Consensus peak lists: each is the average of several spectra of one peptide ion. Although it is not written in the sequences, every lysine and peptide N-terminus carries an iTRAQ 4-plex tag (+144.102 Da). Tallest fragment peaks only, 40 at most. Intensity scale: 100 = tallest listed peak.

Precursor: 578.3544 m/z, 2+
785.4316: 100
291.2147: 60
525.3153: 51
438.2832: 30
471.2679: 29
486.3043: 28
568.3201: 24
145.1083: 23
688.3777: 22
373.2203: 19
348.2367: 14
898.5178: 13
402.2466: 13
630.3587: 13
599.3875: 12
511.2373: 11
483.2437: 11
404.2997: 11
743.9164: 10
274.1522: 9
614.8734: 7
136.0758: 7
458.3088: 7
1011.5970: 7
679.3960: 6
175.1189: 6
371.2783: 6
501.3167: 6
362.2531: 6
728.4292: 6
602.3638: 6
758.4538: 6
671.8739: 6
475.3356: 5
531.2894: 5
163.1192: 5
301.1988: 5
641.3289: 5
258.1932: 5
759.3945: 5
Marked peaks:
291.2147 y(1)
438.2832 y(2)
525.3153 y(3)
688.3777 y(4)
785.4316 y(5)
898.5178 y(6)
258.1932 b(1)
371.2783 b(2)
136.0758 immonium Y
145.1083 cleaved tag
Peptide matches:
1) LLPYSFK (0.99)
Elemental formula: C52[13C]6H90N10[15N]2O12
Explained intensity: 51%
Backbone bonds with an ion: 6 of 6
Order taken from the database: none

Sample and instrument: The origin of the sample is Plasmodium falciparum. For these spectra the fragmentation method was HCD.